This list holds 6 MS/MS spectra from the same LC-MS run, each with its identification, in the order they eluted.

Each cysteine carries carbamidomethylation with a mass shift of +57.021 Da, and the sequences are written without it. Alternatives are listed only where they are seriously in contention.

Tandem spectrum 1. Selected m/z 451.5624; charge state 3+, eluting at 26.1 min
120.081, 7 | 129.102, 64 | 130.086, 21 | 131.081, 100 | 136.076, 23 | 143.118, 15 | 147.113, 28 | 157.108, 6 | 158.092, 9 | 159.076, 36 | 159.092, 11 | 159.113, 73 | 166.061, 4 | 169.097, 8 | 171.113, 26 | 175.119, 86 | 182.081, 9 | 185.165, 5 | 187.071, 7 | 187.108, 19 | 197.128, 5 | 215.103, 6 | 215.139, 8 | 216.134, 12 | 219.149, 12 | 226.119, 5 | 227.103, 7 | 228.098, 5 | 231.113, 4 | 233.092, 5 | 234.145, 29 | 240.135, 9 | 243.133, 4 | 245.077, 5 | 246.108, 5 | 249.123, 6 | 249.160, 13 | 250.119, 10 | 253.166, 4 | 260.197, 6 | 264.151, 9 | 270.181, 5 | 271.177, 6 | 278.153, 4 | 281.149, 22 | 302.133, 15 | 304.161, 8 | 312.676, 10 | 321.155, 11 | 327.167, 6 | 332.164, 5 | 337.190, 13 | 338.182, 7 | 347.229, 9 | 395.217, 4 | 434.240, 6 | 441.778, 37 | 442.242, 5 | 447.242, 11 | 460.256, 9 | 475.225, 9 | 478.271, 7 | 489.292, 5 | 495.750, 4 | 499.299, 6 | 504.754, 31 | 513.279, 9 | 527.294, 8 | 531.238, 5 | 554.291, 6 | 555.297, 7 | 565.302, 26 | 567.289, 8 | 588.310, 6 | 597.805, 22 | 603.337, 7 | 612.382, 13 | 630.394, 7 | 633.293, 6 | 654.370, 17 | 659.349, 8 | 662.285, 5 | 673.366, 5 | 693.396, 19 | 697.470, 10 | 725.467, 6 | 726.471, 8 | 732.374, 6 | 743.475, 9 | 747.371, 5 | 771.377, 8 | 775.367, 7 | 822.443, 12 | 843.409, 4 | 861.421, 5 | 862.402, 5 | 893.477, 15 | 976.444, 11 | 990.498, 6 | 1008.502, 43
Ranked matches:
1. SASVDAEKSMLSK, 99%
Peak assignments:
| m/z | ion |
|---|---|
| 129.102 | y1-H2O |
| 130.086 | y1-NH3 |
| 131.081 | a2 |
| 147.113 | y1 |
| 159.076 | b2 |
| 216.134 | y2-H2O |
| 228.098 | b3-H2O |
| 234.145 | y2 |
| 246.108 | b3 |
| 302.133 | SVD internal |
| 327.167 | b4-H2O |
| 332.164 | SML internal |
| 347.229 | y3 |
| 447.242 | y8^2 |
| 460.256 | y4-H2O |
| 478.271 | y4 |
| 495.750 | y9-H2O^2 |
| 504.754 | y9^2 |
| 531.238 | b6 |
| 554.291 | y10^2 |
| 565.302 | y5 |
| 597.805 | y11^2 |
| 693.396 | y6 |
| 822.443 | y7 |
| 893.477 | y8 |
| 990.498 | y9-H2O |
| 1008.502 | y9 |

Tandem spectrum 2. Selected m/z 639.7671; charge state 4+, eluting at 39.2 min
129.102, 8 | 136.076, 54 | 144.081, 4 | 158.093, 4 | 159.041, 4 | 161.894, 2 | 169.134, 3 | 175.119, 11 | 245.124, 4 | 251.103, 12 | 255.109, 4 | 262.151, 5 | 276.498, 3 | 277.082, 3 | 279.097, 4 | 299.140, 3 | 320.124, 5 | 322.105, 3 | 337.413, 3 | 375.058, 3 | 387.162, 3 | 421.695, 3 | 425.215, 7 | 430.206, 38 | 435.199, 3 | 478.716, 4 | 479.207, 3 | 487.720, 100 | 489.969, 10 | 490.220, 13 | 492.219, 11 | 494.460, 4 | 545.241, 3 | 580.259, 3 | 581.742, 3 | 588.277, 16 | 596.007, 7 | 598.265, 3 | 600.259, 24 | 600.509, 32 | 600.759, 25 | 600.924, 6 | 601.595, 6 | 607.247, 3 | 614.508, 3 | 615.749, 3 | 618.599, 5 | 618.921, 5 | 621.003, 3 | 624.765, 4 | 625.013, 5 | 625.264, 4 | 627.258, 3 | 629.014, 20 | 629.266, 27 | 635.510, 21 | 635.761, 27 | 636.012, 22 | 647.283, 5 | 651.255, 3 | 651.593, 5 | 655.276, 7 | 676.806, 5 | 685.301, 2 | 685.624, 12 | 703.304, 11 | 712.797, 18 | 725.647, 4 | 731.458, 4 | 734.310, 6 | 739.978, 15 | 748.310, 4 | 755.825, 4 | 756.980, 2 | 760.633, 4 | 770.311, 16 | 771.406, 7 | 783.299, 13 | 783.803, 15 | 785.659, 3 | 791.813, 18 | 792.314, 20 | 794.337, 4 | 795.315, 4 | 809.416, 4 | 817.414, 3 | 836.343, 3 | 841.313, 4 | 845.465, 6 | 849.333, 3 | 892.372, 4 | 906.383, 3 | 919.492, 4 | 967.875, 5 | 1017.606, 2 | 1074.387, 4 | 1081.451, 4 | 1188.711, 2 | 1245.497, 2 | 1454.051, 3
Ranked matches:
1. (+43.01)-DYYDRGYDRGYDDRDYYSR, 99%
Peak assignments:
| m/z | ion |
|---|---|
| 136.076 | Imm-Y |
| 158.093 | y1-NH3 |
| 159.041 | b1 |
| 175.119 | y1 |
| 245.124 | y2-NH3 |
| 251.103 | YS internal |
| 262.151 | y2 |
| 279.097 | YD internal |
| 322.105 | b2 |
| 387.162 | DDR internal |
| 421.695 | y6-NH3^2 |
| 425.215 | y3 |
| 430.206 | y6^2 |
| 435.199 | YDR internal |
| 478.716 | y7-H2O^2 |
| 479.207 | y7-NH3^2 |
| 487.720 | y7^2 |
| 492.219 | YDRG internal |
| 545.241 | y8^2 |
| 588.277 | y4 |
| 598.265 | YYDR internal |
| 600.259 | y18^4 |
| 600.509 | y18^4 isotope |
| 600.759 | y18^4 2nd isotope |
| 600.924 | y14^3 |
| 615.749 | b9-NH3^2 |
| 635.510 | precursor-NH3^4 |
| 635.761 | precursor-NH3^4 isotope |
| 636.012 | precursor-NH3^4 2nd isotope |
| 655.276 | y10^2 |
| 685.301 | y5-H2O |
| 703.304 | y5 |
| 783.299 | b12-NH3^2 |
| 783.803 | b12-NH3^2 isotope |
| 791.813 | b12^2 |
| 792.314 | b12^2 isotope |
| 795.315 | b6-H2O |
| 849.333 | b13^2 |
| 892.372 | y14-NH3^2 |
| 1074.387 | b8-NH3 |

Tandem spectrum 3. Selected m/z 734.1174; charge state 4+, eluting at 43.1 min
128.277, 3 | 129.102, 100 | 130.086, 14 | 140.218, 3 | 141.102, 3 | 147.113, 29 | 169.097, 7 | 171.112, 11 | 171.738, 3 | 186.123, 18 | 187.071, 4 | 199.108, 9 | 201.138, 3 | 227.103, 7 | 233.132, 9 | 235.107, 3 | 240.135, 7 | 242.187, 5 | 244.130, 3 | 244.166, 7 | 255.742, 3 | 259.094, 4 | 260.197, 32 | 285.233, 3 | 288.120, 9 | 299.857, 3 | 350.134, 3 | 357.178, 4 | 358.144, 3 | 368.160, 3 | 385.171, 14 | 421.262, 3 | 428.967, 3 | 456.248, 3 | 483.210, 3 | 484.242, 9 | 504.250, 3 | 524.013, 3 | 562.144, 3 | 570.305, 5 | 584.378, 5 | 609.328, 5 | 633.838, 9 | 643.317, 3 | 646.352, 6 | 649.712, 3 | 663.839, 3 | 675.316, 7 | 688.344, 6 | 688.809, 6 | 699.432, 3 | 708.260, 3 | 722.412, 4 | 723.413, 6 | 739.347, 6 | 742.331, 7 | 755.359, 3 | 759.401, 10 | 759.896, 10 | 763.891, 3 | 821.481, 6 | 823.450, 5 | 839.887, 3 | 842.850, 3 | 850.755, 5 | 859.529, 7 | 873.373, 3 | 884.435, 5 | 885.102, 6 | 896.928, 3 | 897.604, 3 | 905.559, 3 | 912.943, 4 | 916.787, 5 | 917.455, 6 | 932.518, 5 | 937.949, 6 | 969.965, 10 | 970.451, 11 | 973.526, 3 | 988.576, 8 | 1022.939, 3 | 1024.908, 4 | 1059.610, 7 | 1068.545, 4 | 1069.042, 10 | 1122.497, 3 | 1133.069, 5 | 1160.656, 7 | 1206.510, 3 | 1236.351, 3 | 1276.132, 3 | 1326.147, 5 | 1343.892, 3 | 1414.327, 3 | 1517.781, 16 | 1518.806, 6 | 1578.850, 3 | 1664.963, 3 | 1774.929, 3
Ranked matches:
1. GKPTGEVEEMTEKPEMTAEEKQTLLK, 99%
Peak assignments:
| m/z | ion |
|---|---|
| 129.102 | y1-H2O |
| 130.086 | y1-NH3 |
| 147.113 | y1 |
| 169.097 | b2-NH3 |
| 186.123 | b2 |
| 242.187 | y2-H2O |
| 244.166 | y6^3 |
| 260.197 | y2 |
| 288.120 | TGE internal |
| 358.144 | PEM internal |
| 385.171 | PTGE internal |
| 421.262 | y7-H2O^2 |
| 456.248 | TEKP internal |
| 484.242 | EKPE internal |
| 584.378 | y5-H2O |
| 646.352 | y11^2 |
| 759.401 | y13^2 |
| 759.896 | y13^2 isotope |
| 823.450 | y14^2 |
| 850.755 | y22^3 |
| 859.529 | y7 |
| 884.435 | y23^3 |
| 916.787 | y24^3 |
| 988.576 | y8 |
| 1059.610 | y9 |
| 1068.545 | y18^2 |
| 1069.042 | y18^2 isotope |
| 1133.069 | y19^2 |
| 1160.656 | y10 |
| 1326.147 | y23^2 |
| 1517.781 | y13 |
| 1774.929 | y15 |
Apparently also in the isolation window: M(+15.99)LKDKFNECGHVLYADIK [z=3] - b4 504.250, y5 609.328, y6 722.412, y7 821.481

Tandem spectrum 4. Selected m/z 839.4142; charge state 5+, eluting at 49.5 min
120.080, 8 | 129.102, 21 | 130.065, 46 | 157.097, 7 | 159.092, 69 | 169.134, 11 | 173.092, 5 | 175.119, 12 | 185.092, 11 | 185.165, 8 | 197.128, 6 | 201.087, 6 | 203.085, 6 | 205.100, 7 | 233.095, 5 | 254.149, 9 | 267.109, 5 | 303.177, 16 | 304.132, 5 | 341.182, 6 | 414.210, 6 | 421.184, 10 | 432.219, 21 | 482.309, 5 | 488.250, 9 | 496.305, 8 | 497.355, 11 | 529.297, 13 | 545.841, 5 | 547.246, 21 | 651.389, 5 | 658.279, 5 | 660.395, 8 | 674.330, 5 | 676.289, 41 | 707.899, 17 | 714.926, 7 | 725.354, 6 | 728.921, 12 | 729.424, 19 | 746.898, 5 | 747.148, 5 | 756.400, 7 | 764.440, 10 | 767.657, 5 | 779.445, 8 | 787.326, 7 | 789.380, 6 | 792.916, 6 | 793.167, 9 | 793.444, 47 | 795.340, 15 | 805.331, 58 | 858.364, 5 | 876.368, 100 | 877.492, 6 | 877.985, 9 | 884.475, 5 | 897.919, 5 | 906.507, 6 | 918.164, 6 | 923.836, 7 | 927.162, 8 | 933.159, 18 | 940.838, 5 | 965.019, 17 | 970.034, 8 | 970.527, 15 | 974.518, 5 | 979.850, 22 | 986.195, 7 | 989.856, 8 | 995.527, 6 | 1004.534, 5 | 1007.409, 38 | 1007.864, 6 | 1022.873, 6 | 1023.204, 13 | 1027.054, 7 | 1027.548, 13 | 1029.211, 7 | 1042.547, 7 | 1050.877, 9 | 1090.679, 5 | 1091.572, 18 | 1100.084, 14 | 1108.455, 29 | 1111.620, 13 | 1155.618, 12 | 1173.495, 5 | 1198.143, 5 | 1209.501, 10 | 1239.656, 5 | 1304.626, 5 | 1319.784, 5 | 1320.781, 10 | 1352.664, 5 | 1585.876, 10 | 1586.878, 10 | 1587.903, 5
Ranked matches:
1. VLKRPPNSVVTQHEPAGQNEKPVGSFWTTMAEEDEQR isolated at M+1, 85%
Peak assignments:
| m/z | ion |
|---|---|
| 120.080 | Imm-F |
| 129.102 | VG-CO internal |
| 157.097 | VG internal |
| 159.092 | Imm-W |
| 169.134 | PV-CO internal |
| 173.092 | AE-CO internal |
| 175.119 | y1 |
| 185.165 | a2 |
| 197.128 | PV internal |
| 201.087 | AE internal |
| 203.085 | MA internal |
| 205.100 | TM-CO internal |
| 233.095 | TM internal |
| 254.149 | PVG internal |
| 267.109 | HE internal |
| 303.177 | y2 |
| 304.132 | TMA internal |
| 341.182 | PVGS internal |
| 414.210 | y3-H2O |
| 421.184 | SFW internal |
| 432.219 | y3 |
| 488.250 | PVGSF internal |
| 496.305 | b9^2 |
| 497.355 | b4 |
| 529.297 | b14^3 |
| 545.841 | b10^2 |
| 547.246 | y4 |
| 651.389 | b12-H2O^2 |
| 658.279 | y5-H2O |
| 660.395 | b12^2 |
| 674.330 | PVGSFW internal |
| 676.289 | y5 |
| 728.921 | b13^2 |
| 729.424 | b13^2 isotope |
| 787.326 | y6-H2O |
| 793.444 | b14^2 |
| 805.331 | y6 |
| 858.364 | y7-H2O |
| 876.368 | y7 |
| 877.492 | b16^2 |
| 933.159 | b26^3 |
| 970.034 | b18^2 |
| 970.527 | b18^2 isotope |
| 1007.409 | y8 |
| 1027.054 | b19^2 |
| 1027.548 | b19^2 isotope |
| 1090.679 | b10 |
| 1091.572 | b20^2 |
| 1108.455 | y9 |
| 1155.618 | b21^2 |
| 1209.501 | y10 |
| 1319.784 | b12 |
| 1320.781 | b12 isotope |
| 1585.876 | b14 |
| 1586.878 | b14 isotope |

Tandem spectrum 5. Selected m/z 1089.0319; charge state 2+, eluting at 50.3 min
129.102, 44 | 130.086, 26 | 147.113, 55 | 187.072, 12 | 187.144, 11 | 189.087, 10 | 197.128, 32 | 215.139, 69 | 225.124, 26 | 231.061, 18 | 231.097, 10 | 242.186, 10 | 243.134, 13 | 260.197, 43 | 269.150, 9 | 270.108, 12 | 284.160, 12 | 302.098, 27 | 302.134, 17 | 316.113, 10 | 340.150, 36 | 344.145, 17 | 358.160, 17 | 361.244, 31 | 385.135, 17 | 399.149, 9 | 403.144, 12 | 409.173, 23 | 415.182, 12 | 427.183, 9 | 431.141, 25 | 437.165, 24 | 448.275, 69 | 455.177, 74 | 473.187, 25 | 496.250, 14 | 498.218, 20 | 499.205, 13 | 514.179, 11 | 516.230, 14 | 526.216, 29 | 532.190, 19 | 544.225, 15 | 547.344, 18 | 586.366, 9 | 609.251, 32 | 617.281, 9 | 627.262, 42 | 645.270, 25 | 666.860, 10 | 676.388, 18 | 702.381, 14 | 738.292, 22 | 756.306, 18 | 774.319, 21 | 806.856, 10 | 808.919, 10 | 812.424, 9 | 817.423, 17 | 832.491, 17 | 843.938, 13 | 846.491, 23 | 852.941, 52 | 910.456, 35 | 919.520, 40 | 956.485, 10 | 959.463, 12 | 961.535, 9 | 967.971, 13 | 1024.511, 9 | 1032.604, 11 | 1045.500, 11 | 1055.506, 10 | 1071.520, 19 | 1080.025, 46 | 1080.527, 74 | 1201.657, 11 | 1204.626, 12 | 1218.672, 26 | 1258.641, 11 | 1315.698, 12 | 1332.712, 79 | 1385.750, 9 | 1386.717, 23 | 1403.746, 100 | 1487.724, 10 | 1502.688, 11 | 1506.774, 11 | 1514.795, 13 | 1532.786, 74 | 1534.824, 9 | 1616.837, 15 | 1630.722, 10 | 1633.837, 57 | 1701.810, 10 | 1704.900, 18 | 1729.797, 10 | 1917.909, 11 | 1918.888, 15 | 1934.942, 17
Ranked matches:
1. ELDDATEANEGLSREVSTLK, 99%
Peak assignments:
| m/z | ion |
|---|---|
| 129.102 | y1-H2O |
| 130.086 | y1-NH3 |
| 147.113 | y1 |
| 187.072 | DA internal |
| 189.087 | ST internal |
| 215.139 | a2 |
| 225.124 | b2-H2O |
| 231.061 | DD internal |
| 231.097 | TE internal |
| 242.186 | y2-H2O |
| 243.134 | b2 |
| 260.197 | y2 |
| 302.098 | DDA internal |
| 302.134 | ATE internal |
| 340.150 | b3-H2O |
| 344.145 | LDD internal |
| 358.160 | b3 |
| 361.244 | y3 |
| 403.144 | DDAT internal |
| 415.182 | LDDA internal |
| 448.275 | y4 |
| 455.177 | b4-H2O |
| 473.187 | b4 |
| 516.230 | a5 |
| 526.216 | b5-H2O |
| 544.225 | b5 |
| 547.344 | y5 |
| 617.281 | a6 |
| 627.262 | b6-H2O |
| 645.270 | b6 |
| 666.860 | y12^2 |
| 676.388 | y6 |
| 702.381 | y13^2 |
| 756.306 | b7-H2O |
| 774.319 | b7 |
| 806.856 | b15-H2O^2 |
| 817.423 | y15^2 |
| 832.491 | y7 |
| 843.938 | y16-H2O^2 |
| 852.941 | y16^2 |
| 910.456 | y17^2 |
| 919.520 | y8 |
| 959.463 | y18-NH3^2 |
| 967.971 | y18^2 |
| 1024.511 | y19^2 |
| 1032.604 | y9 |
| 1080.025 | precursor-H2O^2 |
| 1080.527 | precursor-NH3^2 |
| 1218.672 | y11 |
| 1332.712 | y12 |
| 1385.750 | y13-H2O |
| 1386.717 | y13-NH3 |
| 1403.746 | y13 |
| 1532.786 | y14 |
| 1630.722 | b15 |
| 1633.837 | y15 |
| 1729.797 | b16 |
| 1917.909 | y18-NH3 |
| 1934.942 | y18 |

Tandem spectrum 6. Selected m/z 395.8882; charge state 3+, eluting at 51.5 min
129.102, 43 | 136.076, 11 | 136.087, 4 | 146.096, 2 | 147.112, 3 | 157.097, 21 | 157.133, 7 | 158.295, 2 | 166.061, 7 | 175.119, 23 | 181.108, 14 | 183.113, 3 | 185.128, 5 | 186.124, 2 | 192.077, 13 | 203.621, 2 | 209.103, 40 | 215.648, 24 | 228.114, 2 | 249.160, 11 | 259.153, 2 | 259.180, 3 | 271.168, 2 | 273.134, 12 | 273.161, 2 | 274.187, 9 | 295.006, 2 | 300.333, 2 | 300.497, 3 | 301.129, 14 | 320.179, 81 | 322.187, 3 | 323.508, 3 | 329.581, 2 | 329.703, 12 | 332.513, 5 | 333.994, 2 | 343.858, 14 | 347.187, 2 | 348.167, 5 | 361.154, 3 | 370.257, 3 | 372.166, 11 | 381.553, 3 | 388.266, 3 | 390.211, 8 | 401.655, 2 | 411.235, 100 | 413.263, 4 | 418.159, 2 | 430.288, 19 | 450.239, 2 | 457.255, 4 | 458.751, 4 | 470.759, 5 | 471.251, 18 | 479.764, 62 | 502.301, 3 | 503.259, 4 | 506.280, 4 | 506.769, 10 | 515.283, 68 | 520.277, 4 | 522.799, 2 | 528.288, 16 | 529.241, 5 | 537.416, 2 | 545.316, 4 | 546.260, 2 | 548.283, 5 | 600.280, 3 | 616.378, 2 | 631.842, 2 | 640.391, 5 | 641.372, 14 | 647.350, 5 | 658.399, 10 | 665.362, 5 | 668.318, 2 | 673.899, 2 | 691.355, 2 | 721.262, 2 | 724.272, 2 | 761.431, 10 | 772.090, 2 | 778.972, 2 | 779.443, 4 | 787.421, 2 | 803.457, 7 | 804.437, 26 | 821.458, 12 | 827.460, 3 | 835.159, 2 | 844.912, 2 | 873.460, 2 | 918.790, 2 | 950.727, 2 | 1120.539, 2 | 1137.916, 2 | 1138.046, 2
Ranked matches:
1. (+43.01)-LAHYIDRVR, 99%
Peak assignments:
| m/z | ion |
|---|---|
| 129.102 | a1 |
| 136.076 | Imm-Y |
| 157.097 | b1 |
| 175.119 | y1 |
| 181.108 | AH-CO internal |
| 209.103 | AH internal |
| 215.648 | y3^2 |
| 273.134 | HY-CO internal |
| 273.161 | y4^2 |
| 274.187 | y2 |
| 301.129 | HY internal |
| 320.179 | y7^3 |
| 329.703 | y5^2 |
| 343.858 | y8^3 |
| 347.187 | b3-H2O |
| 372.166 | AHY internal |
| 390.211 | precursor-NH3^3 |
| 411.235 | y6^2 |
| 413.263 | y3-NH3 |
| 430.288 | y3 |
| 470.759 | y7-H2O^2 |
| 471.251 | y7-NH3^2 |
| 479.764 | y7^2 |
| 506.769 | y8-NH3^2 |
| 515.283 | y8^2 |
| 528.288 | y4-NH3 |
| 529.241 | HYID internal |
| 545.316 | y4 |
| 548.283 | YIDR internal |
| 640.391 | y5-H2O |
| 641.372 | y5-NH3 |
| 658.399 | y5 |
| 803.457 | y6-H2O |
| 804.437 | y6-NH3 |
| 821.458 | y6 |

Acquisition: This sample is of Homo sapiens origin. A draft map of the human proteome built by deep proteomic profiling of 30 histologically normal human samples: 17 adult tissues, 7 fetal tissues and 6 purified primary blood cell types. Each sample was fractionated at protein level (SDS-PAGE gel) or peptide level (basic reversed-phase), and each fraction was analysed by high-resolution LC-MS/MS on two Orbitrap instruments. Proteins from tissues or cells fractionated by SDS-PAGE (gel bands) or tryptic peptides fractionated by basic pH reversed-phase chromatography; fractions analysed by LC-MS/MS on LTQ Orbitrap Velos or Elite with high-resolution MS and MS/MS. The sample: clinical group: histologically normal; time: fetal; material: ovary; extract: basic reversed-phase peptide fractionation; method: basic reversed-phase fractionation, LTQ Orbitrap Elite; fraction: 21. Proteins were cut into peptides with trypsin. How were the ions fragmented? By HCD.